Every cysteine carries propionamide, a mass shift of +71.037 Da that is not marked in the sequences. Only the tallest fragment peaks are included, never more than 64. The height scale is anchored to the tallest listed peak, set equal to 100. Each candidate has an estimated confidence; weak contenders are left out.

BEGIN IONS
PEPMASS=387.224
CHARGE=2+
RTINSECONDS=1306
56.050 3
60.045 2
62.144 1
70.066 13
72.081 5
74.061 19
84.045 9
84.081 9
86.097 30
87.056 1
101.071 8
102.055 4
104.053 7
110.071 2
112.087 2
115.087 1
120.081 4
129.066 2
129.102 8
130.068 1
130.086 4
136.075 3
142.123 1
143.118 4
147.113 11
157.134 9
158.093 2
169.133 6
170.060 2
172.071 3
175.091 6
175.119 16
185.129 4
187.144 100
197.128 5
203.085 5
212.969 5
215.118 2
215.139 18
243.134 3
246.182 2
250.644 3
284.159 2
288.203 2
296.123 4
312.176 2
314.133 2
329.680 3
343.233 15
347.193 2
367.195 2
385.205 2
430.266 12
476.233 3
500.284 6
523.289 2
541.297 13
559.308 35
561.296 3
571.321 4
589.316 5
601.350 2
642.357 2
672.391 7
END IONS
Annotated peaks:
147.113  y1 +K
246.182  y2 +V
343.233  y3 +P
430.266  y4 +S
559.308  y5 +E
672.391  y6 +L
215.139  b2 +TL
129.102  y1-H2O
130.086  y1-NH3
541.297  y5-H2O
197.128  b2-H2O
74.061  a1
187.144  a2
243.134  internal LE
284.159  internal SPV
296.123  internal ESP-H2O
314.133  internal ESP
60.045  immonium S
70.066  immonium P
72.081  immonium V
84.045  immonium E-H2O
84.081  immonium K-NH3
86.097  immonium L/I
102.055  immonium E
Peptide: TLESPVK
Probability: 99%
Modifications: none; Molecular formula: C34H60N8O12; Monoisotopic mass: 772.4331 Da; Intensity explained: 70%; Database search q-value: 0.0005; Measured neutral mass: 772.433 Da; Residues whose order the peaks leave open: none

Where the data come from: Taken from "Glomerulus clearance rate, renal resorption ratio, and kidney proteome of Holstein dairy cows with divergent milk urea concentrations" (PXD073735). Sample source (organism): Bos taurus. The peptides come from proteins digested with trypsin. Spectra were acquired on Q Exactive HF.